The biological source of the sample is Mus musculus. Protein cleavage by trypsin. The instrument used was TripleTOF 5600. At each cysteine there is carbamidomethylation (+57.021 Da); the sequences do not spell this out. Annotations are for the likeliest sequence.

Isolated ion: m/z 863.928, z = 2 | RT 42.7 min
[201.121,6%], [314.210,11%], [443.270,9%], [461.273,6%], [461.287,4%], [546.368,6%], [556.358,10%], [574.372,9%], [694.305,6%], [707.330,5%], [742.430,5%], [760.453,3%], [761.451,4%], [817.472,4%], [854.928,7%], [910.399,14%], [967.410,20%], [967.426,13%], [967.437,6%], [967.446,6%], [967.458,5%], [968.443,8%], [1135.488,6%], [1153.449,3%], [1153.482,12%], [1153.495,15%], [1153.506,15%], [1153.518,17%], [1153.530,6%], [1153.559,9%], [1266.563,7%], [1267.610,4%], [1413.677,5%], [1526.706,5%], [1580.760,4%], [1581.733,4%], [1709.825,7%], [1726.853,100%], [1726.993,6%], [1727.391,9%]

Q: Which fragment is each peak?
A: [(201.121, "b2"), (314.210, "b3"), (443.270, "b4-H2O"), (461.273, "b4"), (556.358, "b5-H2O"), (694.305, "y6"), (707.330, "y12(2+)"), (742.430, "b6-H2O"), (760.453, "b6"), (817.472, "b7"), (854.928, "precursor-H2O(2+)"), (910.399, "y8"), (967.410, "y9"), (1135.488, "y10-H2O"), (1153.495, "y10"), (1266.563, "y11"), (1526.706, "y13"), (1580.760, "b14"), (1726.853, "precursor")]

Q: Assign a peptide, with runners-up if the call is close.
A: SILFLWGSENSSCVK
How sure: confident, 99%

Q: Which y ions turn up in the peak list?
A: y6, y8, y9, y10, y11, y12 and y13.